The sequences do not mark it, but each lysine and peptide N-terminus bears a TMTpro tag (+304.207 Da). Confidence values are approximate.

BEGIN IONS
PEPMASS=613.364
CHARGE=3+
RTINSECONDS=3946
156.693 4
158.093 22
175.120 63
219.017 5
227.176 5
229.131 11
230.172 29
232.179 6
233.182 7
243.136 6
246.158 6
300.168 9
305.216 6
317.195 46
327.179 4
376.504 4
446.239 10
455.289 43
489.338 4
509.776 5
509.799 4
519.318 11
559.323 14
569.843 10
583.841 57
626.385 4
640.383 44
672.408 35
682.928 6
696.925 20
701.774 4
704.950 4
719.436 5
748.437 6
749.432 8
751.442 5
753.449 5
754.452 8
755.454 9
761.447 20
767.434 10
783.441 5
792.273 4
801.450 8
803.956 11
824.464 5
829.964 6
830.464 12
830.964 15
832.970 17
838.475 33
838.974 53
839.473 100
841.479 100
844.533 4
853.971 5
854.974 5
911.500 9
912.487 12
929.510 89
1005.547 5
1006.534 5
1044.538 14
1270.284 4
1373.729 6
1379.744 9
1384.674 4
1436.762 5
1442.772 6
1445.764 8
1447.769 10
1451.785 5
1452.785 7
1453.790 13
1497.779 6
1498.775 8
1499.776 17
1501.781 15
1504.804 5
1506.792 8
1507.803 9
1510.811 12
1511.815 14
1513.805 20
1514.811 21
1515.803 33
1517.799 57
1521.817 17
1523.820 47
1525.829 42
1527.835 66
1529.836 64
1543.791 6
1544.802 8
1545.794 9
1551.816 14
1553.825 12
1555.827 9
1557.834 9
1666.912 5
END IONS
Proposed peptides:
- GKDQELLEAAR, probability 0.99
Molecular formula: C67[13C]14H138N18[15N]4O25
Calculated mass: 1837.0555 Da
Explained intensity: 32%
Cleavages seen: 9 of 10
Taxon: Mus musculus
Residues the ladder does not order: G1-K2
Assignments:
- y1-NH3+, 158.093
- y1+, 175.120
- y2-NH3+, 229.131
- y2+, 246.158
- y3-NH3+, 300.168
- tag ion, 305.216
- y3+, 317.195
- y4+, 446.239
- b3++, 455.289
- b4++, 519.318
- y5+, 559.323
- b5++, 583.841
- b6++, 640.383
- y6+, 672.408
- b7++, 696.925
- b8++, 761.447
- y7-H2O+, 783.441
- y7+, 801.450
- y8-H2O+, 911.500
- y8-NH3+, 912.487
- y8+, 929.510
- y9+, 1044.538

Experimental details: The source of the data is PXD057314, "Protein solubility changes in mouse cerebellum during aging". The origin of the sample is Mus musculus. Sample conditions: run type: fraction series; material: cerebellum; fraction: 64. Digestion protease: trypsin. Instrument: Orbitrap Exploris 480 (fragmentation by HCD).